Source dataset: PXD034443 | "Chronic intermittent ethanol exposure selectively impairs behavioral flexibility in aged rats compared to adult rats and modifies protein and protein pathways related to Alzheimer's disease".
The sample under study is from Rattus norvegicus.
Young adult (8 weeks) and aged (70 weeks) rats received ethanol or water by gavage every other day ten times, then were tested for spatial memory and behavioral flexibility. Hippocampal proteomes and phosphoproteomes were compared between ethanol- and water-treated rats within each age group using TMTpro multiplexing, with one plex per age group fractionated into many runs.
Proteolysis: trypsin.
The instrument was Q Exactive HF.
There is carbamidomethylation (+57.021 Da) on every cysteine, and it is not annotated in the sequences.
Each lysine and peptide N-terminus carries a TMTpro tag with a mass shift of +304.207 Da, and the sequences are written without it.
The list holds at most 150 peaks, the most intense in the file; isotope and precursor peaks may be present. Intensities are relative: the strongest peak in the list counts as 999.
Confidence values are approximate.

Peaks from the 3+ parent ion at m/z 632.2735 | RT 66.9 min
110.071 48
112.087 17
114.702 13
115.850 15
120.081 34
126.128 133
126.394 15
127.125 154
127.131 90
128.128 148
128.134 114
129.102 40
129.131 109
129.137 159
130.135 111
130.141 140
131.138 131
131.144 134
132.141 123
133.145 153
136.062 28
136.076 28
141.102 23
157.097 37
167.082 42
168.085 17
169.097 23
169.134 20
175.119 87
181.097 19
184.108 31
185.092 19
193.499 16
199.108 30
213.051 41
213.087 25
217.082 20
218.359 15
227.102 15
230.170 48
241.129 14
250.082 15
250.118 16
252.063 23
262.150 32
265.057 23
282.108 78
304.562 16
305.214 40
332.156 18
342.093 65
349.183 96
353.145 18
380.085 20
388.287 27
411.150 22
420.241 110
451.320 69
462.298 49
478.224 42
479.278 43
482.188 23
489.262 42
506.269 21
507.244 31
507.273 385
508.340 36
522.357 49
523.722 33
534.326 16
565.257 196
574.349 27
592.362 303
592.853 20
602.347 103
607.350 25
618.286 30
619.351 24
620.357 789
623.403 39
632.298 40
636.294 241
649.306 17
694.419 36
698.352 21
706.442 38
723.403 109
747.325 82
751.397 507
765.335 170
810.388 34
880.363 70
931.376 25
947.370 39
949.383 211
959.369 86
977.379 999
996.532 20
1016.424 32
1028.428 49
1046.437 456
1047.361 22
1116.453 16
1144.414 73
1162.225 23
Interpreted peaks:
175.119 → y1 +R
262.150 → y2 +S
349.183 → y3 +S
478.224 → y4 +E
565.257 → y5 +S
636.294 → y6 +A
765.335 → y7 +E
880.363 → y8 +D
1047.361 → y9 +S(ph)
1144.414 → y10 +P
420.241 → b1 +D
507.273 → b2 +S
620.357 → b3 +L
751.397 → b4 +M
332.156 → y3-NH3
618.286 → y6-H2O
747.325 → y7-H2O
949.383 → y9-H3PO4
1046.437 → y10-H3PO4
523.722 → y10-H3PO4²⁺
489.262 → b2-H2O
602.347 → b3-H2O
479.278 → a2
592.362 → a3
723.403 → a4
217.082 → internal SE
265.057 → internal PS(ph)
380.085 → internal PS(ph)D
112.087 → R-NH3 immonium
305.214 → whole tag
126.128 → reporter
127.125 → reporter
127.131 → reporter
128.128 → reporter
128.134 → reporter
129.131 → reporter
129.137 → reporter
130.135 → reporter
130.141 → reporter
131.138 → reporter
131.144 → reporter
132.141 → reporter
133.145 → reporter
Peptide: DSLMPS(ph)DEASESSR
Conf.: 99%
Modified residues: phosphorylation on S6
Mass error: -0.1 ppm
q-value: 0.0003
Taxon: Rattus norvegicus
Measured neutral mass: 1893.799 Da
Residues whose order the peaks leave open: none